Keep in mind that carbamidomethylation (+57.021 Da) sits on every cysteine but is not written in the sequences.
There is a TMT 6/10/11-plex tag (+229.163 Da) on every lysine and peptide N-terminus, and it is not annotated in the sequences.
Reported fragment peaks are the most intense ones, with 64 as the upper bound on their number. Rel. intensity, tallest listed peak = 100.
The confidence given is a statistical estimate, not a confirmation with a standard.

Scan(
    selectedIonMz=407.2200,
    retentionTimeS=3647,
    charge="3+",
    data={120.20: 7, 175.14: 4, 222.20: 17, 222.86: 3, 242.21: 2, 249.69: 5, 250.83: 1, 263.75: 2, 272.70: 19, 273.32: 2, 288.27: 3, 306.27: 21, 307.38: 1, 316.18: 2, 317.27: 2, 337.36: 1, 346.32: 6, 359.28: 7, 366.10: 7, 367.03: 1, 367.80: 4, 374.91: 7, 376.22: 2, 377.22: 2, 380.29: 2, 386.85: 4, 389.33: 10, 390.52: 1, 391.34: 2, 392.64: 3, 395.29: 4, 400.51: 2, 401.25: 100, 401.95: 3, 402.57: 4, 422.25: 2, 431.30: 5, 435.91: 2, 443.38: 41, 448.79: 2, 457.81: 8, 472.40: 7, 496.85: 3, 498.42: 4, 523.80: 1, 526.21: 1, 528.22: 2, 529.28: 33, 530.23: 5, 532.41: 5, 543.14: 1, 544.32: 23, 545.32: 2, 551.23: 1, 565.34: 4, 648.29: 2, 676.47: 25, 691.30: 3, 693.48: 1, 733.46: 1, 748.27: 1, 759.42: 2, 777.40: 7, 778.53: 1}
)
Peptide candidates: {"EIGFTHMR": "secure"}
Elemental formula: C51[13C]4H87N14[15N]O14S
Calculated mass: 1218.6382 Da
Share of listed intensity explained: 76%
Observed mass: 1218.638 Da
Residues the ladder does not order: none
Fragment matches:
401.25 → precursor-H2O+++
443.38 → y3
529.28 → b3
676.47 → b4
544.32 → y4
306.27 → y2
272.70 → y4++
222.20 → y3++
389.33 → b5++
457.81 → b6++
472.40 → b2
359.28 → b1
374.91 → y6++
120.20 → immonium F
346.32 → y5++
431.30 → y7++
530.23 → b3 M+1
175.14 → y1
691.30 → y5
545.32 → y4 M+1

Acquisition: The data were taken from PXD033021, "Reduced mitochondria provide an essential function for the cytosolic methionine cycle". The sample comes from Paratrimastix pyriformis. Sample details: material: cells; tmt channels: differential centrifugation subcellular fractions (LOPIT). The peptides result from digestion with trypsin. Spectra from Orbitrap Fusion, fragmentation method CID. Fragment m/z values are accurate only to about 0.5.